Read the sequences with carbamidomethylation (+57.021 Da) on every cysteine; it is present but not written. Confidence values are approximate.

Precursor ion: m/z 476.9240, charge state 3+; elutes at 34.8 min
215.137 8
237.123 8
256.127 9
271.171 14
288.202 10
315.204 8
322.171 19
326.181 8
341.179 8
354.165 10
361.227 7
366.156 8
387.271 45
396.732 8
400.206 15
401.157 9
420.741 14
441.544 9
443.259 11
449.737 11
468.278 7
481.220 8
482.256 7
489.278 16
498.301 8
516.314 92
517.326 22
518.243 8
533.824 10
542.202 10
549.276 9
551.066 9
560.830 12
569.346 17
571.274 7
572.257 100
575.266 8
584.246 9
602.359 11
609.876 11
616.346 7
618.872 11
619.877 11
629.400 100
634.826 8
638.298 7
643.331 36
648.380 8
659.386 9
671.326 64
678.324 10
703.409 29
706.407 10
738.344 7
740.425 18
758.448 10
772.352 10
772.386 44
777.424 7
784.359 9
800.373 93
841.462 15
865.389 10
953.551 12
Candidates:
  WRGDGVELEVIR | 99%
Mods: none; Elemental formula: C63H101N19O19; Precursor mass error: -1.4 ppm; Cleavages seen: 7 of 11; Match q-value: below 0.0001
Explained peaks: 288.202 [y2]; 387.271 [y3]; 516.314 [y4]; 629.400 [y5]; 315.204 [y5²⁺]; 758.448 [y6]; 400.206 [b3]; 572.257 [b5]; 671.326 [b6]; 800.373 [b7]; 498.301 [y4-H2O]; 740.425 [y6-H2O]; 420.741 [y7-NH3²⁺]; 643.331 [a6]

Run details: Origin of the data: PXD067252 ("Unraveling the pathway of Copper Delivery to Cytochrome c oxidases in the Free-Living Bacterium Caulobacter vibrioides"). The specimen is from Caulobacter vibrioides NA1000. Protease for the digest: trypsin. The spectra were recorded on timsTOF Pro.